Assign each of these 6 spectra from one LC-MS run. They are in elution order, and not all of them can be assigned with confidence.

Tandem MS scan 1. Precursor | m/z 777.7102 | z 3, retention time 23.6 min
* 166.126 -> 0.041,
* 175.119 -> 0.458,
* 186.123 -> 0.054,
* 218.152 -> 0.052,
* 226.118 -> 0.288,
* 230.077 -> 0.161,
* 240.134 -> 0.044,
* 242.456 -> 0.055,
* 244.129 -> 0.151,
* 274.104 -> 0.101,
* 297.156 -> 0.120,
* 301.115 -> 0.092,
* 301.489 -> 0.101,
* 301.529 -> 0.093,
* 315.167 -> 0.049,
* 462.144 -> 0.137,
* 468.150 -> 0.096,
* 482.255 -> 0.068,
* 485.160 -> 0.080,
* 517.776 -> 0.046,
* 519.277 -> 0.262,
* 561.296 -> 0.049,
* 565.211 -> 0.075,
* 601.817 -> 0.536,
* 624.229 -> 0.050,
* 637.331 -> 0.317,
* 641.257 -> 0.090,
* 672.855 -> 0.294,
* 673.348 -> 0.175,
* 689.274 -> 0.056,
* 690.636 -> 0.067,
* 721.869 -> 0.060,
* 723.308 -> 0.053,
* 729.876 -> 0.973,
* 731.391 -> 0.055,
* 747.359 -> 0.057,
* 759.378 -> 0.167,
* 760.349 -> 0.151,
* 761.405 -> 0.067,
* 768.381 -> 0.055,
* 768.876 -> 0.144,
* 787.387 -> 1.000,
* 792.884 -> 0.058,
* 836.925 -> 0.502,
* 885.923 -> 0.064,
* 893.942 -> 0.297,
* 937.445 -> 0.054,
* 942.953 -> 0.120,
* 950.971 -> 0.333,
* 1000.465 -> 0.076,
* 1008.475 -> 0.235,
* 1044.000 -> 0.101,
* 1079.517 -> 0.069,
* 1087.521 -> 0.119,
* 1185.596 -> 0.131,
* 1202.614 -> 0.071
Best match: no confident match
Observed mass: 2330.109 Da

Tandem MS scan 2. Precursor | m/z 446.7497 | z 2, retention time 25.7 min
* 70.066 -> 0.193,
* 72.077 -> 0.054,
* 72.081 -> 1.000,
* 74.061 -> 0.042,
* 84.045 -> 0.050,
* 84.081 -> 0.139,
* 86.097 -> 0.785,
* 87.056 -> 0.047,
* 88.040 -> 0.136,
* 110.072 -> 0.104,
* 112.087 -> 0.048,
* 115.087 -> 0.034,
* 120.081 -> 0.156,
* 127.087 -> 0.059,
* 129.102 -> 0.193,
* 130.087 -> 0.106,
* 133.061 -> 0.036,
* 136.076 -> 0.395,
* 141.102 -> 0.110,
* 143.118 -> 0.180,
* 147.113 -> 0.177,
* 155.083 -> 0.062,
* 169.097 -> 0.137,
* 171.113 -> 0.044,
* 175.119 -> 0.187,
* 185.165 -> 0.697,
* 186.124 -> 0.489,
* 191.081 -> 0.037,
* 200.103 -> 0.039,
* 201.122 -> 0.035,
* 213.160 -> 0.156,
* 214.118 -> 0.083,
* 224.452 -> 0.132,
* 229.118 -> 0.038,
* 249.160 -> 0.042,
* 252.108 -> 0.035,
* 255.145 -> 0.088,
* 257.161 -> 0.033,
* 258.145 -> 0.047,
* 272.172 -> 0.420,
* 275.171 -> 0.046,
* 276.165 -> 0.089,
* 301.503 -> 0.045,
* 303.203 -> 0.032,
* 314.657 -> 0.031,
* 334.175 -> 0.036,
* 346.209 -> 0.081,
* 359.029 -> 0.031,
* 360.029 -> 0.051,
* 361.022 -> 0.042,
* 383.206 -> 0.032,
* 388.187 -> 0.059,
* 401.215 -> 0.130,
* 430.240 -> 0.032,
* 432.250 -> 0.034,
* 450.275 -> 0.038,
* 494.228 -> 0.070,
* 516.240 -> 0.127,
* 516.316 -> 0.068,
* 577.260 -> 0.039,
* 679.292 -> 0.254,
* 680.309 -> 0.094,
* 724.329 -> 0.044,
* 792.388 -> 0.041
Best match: NVYGIAQK [0.75]
Observed mass: 891.485 Da
Matched peaks:
| m/z | ion |
|---|---|
| 147.11 | y1+ |
| 275.17 | y2+ |
| 346.21 | y3+ |
| 516.32 | y5+ |
| 214.12 | b2+ |
| 129.10 | y1-H2O+ |
| 130.09 | y1-NH3+ |
| 257.16 | y2-H2O+ |
| 258.15 | y2-NH3+ |
| 87.06 | a1+ |
| 186.12 | a2+ |
| 334.18 | int. YGI |
| 72.08 | V immonium |
| 84.05 | Q-NH3 immonium |
| 84.08 | K-NH3 immonium |
| 86.10 | L/I immonium |
| 136.08 | Y immonium |

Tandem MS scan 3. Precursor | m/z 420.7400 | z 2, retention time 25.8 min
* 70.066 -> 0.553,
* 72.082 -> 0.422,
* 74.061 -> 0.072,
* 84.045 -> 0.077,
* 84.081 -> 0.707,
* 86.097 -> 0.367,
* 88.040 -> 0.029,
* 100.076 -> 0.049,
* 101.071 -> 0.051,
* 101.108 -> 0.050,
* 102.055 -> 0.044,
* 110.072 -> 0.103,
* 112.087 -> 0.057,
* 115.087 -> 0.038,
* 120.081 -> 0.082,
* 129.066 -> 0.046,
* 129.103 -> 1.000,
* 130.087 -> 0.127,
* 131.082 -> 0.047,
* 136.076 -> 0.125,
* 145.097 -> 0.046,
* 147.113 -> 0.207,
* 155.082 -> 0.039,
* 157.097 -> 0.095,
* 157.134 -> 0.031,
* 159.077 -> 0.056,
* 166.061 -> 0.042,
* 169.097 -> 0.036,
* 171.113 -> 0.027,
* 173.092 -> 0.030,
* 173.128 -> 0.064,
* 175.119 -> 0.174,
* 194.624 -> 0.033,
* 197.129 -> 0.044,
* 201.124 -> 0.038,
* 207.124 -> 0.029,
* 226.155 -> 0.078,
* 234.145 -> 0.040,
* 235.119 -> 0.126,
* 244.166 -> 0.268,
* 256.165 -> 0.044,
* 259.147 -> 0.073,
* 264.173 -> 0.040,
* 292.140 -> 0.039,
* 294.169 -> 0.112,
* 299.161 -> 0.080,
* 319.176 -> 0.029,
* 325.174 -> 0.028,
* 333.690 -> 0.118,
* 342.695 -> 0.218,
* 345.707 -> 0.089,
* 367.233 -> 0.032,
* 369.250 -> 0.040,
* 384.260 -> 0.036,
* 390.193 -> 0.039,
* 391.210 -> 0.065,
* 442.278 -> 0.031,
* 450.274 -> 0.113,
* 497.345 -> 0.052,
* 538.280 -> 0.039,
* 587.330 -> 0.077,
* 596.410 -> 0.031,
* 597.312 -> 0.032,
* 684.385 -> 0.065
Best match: GVPHGVFK [0.35]
Observed mass: 839.465 Da
Matched peaks:
| m/z | ion |
|---|---|
| 147.11 | y1+ |
| 450.27 | y4+ |
| 587.33 | y5+ |
| 294.17 | y5++ |
| 684.39 | y6+ |
| 342.70 | y6++ |
| 157.10 | b2+ |
| 391.21 | b4+ |
| 130.09 | y1-NH3+ |
| 129.10 | a2+ |
| 226.16 | a3+ |
| 197.13 | int. VP |
| 207.12 | int. PH-CO |
| 235.12 | int. PH |
| 292.14 | int. PHG |
| 538.28 | int. PHGVF |
| 70.07 | P immonium |
| 72.08 | V immonium |
| 84.08 | K-NH3 immonium |
| 101.11 | K immonium |
| 110.07 | H immonium |
| 120.08 | F immonium |

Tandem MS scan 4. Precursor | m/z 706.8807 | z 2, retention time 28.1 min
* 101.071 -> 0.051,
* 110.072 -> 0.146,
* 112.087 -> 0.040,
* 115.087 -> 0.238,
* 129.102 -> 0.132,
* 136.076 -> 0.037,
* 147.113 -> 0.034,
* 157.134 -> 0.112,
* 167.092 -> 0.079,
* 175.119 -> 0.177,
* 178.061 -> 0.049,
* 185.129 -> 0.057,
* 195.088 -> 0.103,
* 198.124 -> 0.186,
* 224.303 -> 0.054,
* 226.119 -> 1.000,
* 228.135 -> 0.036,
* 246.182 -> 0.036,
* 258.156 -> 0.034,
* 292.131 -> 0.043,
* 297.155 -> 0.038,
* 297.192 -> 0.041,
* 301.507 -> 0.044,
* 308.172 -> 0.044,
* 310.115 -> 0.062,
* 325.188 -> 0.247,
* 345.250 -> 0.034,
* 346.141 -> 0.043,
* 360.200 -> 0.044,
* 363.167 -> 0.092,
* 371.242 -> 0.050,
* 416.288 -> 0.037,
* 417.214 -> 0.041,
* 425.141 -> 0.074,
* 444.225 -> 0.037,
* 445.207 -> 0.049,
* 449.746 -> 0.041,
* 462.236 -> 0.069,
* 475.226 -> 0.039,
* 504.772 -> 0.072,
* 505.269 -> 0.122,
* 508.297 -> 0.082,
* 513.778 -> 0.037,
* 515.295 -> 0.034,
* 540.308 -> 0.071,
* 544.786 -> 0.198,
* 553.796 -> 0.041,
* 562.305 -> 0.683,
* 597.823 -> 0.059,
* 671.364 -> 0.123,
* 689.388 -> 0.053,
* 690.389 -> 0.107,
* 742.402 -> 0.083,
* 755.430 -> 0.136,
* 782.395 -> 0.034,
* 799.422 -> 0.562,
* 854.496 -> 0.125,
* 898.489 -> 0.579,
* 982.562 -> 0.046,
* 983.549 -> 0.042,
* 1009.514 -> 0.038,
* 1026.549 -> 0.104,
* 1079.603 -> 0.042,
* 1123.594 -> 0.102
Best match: not identified
Observed mass: 1411.747 Da

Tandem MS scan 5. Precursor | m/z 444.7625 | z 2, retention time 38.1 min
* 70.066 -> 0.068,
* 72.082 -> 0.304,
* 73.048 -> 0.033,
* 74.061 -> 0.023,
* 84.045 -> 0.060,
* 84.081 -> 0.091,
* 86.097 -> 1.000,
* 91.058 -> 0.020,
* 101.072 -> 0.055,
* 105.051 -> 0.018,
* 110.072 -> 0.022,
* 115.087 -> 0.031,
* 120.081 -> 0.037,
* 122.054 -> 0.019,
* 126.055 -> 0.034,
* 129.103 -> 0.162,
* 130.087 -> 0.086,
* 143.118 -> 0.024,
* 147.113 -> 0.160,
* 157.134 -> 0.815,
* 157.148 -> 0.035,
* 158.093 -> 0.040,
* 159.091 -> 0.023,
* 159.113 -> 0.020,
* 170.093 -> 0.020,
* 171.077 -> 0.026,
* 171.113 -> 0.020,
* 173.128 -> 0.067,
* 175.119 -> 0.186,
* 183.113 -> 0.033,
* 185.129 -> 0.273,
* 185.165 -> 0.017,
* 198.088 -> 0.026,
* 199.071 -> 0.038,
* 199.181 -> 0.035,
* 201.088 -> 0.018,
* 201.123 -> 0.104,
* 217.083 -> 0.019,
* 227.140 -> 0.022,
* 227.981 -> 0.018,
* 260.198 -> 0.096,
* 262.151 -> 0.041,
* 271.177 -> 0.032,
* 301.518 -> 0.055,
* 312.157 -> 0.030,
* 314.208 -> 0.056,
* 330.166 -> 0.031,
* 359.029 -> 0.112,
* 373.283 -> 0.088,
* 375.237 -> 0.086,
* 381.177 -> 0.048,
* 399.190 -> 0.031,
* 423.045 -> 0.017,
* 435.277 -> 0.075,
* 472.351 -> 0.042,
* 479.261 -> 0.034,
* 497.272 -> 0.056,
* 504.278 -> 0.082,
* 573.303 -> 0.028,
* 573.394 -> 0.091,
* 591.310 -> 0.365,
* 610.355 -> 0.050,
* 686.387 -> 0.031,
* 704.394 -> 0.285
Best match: AILSELSR [0.95]
Calculated mass: 887.5076 Da
Mass error: +3.2 ppm
Backbone bonds with an ion: 6 of 7
Organism: Streptomyces peucetius
Observed mass: 887.510 Da
Order taken from the database: A1-I2
Matched peaks:
| m/z | ion |
|---|---|
| 175.12 | y1+ |
| 262.15 | y2+ |
| 375.24 | y3+ |
| 504.28 | y4+ |
| 591.31 | y5+ |
| 704.39 | y6+ |
| 185.13 | b2+ |
| 158.09 | y1-NH3+ |
| 573.30 | y5-H2O+ |
| 686.39 | y6-H2O+ |
| 157.13 | a2+ |
| 173.13 | int. LS-CO |
| 183.11 | int. LS-H2O |
| 199.07 | int. SE-H2O |
| 201.12 | int. LS |
| 217.08 | int. SE |
| 312.16 | int. LSE-H2O |
| 314.21 | int. ILS |
| 330.17 | int. LSE |
| 84.05 | E-H2O immonium |
| 86.10 | L/I immonium |

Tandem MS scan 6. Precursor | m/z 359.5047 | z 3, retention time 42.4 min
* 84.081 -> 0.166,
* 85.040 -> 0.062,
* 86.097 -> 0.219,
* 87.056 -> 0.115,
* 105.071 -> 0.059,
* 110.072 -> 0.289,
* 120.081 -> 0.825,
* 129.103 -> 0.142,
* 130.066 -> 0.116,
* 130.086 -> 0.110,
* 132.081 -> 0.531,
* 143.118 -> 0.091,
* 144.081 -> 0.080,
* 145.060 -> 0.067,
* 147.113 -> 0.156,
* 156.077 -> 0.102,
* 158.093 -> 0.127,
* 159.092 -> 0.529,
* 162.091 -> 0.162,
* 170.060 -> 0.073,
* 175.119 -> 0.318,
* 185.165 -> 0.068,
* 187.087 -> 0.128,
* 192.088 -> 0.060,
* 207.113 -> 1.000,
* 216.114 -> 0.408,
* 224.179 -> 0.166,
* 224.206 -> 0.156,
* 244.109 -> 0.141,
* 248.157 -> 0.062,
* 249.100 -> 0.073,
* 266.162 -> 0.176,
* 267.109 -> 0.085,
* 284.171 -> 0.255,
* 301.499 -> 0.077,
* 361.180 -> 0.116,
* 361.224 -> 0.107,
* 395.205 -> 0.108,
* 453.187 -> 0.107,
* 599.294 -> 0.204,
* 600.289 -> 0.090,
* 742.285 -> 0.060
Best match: SFGWWEHK [0.80]
Observed mass: 1075.492 Da
Matched peaks:
| m/z | ion |
|---|---|
| 147.11 | y1+ |
| 284.17 | y2+ |
| 207.11 | y3++ |
| 599.29 | y4+ |
| 129.10 | y1-H2O+ |
| 130.09 | y1-NH3+ |
| 266.16 | y2-H2O+ |
| 395.21 | y3-H2O+ |
| 216.11 | int. GW-CO |
| 244.11 | int. GW |
| 249.10 | int. EH-H2O |
| 267.11 | int. EH |
| 453.19 | int. WEH |
| 84.08 | K-NH3 immonium |
| 110.07 | H immonium |
| 120.08 | F immonium |
| 159.09 | W immonium |

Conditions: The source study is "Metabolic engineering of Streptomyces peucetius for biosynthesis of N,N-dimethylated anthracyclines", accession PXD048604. The sample was sourced from Streptomyces peucetius subsp. caesius. Proteins were cut into peptides with trypsin. MS/MS on Q Exactive HF, fragmentation by HCD.